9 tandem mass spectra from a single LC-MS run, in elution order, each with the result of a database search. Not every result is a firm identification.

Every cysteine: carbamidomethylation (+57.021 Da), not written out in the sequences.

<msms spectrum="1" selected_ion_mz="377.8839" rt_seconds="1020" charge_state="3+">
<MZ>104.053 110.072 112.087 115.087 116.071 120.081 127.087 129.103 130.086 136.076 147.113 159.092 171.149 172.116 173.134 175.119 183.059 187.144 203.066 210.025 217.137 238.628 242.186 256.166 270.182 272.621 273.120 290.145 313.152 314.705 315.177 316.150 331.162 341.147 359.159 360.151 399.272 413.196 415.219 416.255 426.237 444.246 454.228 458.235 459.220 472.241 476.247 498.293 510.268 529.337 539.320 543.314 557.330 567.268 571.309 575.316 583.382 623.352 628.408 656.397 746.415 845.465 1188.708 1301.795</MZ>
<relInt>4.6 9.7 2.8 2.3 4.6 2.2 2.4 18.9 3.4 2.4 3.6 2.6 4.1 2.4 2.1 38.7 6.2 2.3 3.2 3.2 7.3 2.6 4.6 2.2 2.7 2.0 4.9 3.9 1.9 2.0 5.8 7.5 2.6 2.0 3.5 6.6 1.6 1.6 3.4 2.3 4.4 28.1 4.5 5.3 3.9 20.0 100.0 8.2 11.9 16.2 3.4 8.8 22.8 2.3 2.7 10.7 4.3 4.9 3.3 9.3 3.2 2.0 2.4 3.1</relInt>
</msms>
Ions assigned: y1 = 175.12, b5 = 444.25, b6 = 557.33, a6 = 529.34, y5 = 575.32, b5-H2O = 426.24, b6-H2O = 539.32, immonium R-NH3 = 112.09, b4 = 331.16, b4-H2O = 313.15
Plausible peptides:
- ATASIISAELR: tentative

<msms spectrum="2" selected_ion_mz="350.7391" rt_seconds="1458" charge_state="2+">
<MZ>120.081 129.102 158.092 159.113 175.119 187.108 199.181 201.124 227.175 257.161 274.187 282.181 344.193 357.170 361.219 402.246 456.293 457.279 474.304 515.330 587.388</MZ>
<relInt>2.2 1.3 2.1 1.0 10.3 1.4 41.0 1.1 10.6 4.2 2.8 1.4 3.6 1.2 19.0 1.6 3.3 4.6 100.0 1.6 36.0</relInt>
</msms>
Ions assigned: y5 = 474.30, a2 = 199.18, y6 = 587.39, b2 = 227.18, y5-NH3 = 457.28, y3-H2O = 257.16, y2-NH3 = 187.11, y1-H2O = 129.10
Plausible peptides:
- LIKAAGK: tentative

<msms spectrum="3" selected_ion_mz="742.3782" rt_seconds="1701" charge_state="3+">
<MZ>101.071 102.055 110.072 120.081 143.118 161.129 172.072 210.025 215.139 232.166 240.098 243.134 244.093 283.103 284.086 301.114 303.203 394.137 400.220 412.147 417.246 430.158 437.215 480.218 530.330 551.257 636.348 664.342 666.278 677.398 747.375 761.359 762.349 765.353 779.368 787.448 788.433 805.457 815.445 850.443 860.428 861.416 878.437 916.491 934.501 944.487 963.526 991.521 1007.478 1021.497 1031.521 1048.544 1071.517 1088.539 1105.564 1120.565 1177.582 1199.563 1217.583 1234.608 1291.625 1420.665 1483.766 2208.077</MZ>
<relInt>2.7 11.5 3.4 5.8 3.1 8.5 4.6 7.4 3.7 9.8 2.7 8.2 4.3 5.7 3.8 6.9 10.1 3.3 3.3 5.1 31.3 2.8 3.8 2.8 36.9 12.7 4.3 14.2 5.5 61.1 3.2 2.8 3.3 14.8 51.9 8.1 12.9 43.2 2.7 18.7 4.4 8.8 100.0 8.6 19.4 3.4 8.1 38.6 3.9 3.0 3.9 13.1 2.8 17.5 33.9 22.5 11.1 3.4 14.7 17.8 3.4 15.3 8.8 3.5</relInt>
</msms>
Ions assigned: none
Plausible peptides: no peptide assigned

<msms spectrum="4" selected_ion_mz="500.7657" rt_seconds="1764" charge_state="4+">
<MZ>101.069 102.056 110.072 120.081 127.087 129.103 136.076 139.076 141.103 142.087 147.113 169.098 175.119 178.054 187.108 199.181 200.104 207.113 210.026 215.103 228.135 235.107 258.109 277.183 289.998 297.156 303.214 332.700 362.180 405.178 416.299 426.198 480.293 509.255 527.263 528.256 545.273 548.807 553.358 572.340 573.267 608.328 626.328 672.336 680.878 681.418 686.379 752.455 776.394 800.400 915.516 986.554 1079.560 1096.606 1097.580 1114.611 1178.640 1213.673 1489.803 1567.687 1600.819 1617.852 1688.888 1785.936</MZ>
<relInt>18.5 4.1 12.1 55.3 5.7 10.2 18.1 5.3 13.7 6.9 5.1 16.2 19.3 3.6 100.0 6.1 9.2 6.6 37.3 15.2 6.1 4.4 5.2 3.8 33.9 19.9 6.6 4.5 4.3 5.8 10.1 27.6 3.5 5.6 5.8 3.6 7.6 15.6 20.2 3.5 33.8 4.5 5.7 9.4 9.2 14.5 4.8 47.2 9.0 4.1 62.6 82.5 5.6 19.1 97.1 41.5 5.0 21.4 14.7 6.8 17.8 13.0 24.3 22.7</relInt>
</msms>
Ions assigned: none
Plausible peptides: none found

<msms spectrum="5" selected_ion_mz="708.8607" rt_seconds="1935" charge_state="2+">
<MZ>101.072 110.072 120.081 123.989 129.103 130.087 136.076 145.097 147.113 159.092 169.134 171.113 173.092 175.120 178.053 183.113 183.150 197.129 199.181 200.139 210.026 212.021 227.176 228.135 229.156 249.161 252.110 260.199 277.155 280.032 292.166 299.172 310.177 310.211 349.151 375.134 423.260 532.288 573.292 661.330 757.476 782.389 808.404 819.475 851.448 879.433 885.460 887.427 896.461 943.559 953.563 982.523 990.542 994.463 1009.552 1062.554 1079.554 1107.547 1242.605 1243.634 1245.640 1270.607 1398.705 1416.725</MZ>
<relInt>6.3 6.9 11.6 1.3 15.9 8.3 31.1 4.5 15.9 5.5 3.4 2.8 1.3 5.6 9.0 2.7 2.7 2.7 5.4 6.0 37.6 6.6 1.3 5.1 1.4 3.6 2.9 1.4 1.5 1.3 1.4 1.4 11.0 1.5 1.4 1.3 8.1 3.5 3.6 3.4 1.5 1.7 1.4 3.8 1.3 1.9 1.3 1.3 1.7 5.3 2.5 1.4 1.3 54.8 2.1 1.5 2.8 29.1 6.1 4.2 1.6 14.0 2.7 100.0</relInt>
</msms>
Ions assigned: none
Plausible peptides: unidentified

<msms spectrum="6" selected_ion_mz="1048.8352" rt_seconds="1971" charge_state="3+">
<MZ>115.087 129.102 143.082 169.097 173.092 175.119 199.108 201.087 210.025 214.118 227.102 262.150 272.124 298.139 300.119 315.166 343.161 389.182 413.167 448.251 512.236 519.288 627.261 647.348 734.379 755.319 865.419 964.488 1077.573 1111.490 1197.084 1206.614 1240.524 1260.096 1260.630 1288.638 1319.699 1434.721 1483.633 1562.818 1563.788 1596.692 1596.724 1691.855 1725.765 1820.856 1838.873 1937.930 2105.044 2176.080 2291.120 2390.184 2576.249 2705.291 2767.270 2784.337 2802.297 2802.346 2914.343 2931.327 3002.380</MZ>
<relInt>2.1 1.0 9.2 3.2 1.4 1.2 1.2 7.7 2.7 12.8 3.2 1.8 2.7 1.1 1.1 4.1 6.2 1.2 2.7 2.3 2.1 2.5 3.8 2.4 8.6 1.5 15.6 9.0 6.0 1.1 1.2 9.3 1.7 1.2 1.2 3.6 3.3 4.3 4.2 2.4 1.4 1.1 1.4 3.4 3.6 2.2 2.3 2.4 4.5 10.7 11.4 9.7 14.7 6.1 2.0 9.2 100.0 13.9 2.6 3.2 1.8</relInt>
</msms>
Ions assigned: y23 = 2576.25, y20 = 2291.12, y21 = 2390.18, y18 = 2105.04, y23^2+ = 1288.64, b12-H2O = 1240.52, b7 = 755.32, y1 = 175.12
Plausible peptides:
- MQAHTEGVGEMSITQQLVVALNNQM[Oxidation]NER: doubtful

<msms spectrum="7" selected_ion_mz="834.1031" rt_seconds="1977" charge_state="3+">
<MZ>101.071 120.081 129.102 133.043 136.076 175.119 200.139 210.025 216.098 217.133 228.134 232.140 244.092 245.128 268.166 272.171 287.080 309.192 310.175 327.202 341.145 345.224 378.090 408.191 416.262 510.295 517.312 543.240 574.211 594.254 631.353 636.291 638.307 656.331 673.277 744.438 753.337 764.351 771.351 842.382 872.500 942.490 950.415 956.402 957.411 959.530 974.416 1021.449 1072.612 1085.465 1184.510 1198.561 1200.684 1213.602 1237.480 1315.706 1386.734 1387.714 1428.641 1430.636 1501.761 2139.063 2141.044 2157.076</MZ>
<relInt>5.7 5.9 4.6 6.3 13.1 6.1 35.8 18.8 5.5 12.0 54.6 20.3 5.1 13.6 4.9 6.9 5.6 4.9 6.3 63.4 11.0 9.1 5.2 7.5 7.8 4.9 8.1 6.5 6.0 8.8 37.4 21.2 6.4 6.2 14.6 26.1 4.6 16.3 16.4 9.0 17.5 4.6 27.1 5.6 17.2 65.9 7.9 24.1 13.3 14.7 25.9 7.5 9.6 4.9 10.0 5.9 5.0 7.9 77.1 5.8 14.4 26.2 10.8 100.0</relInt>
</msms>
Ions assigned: none
Plausible peptides: unassigned

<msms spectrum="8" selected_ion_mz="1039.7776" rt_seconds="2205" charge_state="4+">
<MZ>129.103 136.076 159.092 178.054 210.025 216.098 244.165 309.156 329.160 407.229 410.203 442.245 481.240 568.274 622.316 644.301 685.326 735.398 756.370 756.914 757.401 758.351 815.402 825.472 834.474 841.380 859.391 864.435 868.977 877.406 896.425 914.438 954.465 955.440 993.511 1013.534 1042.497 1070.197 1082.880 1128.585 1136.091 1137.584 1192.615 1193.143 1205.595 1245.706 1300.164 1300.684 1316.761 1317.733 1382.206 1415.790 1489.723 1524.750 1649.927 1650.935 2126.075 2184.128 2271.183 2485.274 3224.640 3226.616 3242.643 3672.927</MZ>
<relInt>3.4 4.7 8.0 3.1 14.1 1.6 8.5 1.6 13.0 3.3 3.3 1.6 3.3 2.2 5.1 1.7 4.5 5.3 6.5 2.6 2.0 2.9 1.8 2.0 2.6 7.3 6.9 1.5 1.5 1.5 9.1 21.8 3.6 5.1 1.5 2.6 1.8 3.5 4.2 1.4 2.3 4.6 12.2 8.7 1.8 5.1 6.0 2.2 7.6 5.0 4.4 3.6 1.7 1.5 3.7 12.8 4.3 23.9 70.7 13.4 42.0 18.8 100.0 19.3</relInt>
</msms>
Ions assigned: none
Plausible peptides: unassigned

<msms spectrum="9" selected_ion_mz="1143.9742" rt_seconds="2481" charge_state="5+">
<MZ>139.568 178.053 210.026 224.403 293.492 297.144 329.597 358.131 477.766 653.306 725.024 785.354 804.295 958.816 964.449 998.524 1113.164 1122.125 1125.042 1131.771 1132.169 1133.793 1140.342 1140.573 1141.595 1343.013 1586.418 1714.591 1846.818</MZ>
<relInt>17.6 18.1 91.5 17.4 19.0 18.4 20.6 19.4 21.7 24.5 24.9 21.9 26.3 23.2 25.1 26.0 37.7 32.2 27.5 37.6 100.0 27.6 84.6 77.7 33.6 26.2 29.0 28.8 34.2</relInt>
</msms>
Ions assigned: none
Plausible peptides: unknown

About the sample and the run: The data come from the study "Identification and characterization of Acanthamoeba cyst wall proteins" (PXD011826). In terms of species, the sample is from Acanthamoeba castellanii str. Neff. Conditions of this sample: strain: Neff; material: purified mature cyst walls. The digesting enzyme was trypsin.